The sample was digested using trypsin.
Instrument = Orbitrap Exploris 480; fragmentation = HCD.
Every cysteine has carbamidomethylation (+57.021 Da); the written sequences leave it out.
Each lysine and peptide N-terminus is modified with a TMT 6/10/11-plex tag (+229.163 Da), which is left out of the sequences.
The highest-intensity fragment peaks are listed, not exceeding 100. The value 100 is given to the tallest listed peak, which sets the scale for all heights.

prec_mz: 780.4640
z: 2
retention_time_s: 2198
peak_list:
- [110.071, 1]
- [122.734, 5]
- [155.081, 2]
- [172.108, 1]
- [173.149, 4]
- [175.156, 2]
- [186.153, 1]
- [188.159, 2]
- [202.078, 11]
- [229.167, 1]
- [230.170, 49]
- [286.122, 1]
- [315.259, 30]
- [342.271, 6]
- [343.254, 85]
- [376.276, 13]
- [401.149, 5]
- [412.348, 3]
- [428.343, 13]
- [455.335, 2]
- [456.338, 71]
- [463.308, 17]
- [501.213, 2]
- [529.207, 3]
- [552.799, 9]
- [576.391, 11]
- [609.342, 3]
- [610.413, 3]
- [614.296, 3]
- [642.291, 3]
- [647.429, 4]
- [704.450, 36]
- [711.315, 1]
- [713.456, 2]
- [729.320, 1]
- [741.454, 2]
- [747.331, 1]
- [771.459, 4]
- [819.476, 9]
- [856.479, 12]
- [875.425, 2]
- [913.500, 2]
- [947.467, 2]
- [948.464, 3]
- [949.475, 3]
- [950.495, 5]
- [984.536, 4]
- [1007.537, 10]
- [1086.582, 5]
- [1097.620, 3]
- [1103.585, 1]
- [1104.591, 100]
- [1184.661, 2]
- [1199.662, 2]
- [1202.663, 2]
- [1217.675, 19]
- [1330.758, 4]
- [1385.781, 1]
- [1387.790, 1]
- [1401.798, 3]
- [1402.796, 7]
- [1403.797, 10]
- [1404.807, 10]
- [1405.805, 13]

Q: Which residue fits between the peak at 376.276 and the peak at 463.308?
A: Measured gap 87.032 versus residue mass 87.032: a match to serine (S).

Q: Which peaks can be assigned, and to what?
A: y1 +K (376.276), y2 +S (463.308), y3 +L (576.391), y4 +A (647.429), y5 +G (704.450), y6 +D (819.476), y8 +GM (1007.537), y9 +P (1104.591), y9++ (552.799), y10 +I (1217.675), y10++ (609.342), b1 +I (343.254), b2 +I (456.338), b4 +PG (610.413), b5 +M (741.454), b6 +D (856.479), b7 +G (913.500), b8 +A (984.536), b9 +L (1097.620), b10 +S (1184.661), y9-H2O (1086.582), y10-H2O (1199.662), a1 (315.259), a2 (428.343), a5 (713.456), parent-H2O++ (771.459), internal-PG (155.081), internal-PGM (286.122), internal-PGMD (401.149), internal-PGMDGA (529.207), tag ion (230.170)

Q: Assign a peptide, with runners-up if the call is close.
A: IIPGMDGALSK
Match confidence: 0.99

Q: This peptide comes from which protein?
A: Dihydrolipoyl dehydrogenase (lpdA, A0AAD1DVD9, Chryseobacterium indologenes), residues 209 to 219; the same sequence is also encoded elsewhere (other genes: 1).

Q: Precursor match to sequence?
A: A theoretical m/z of 780.4652 puts the error at -1.5 ppm.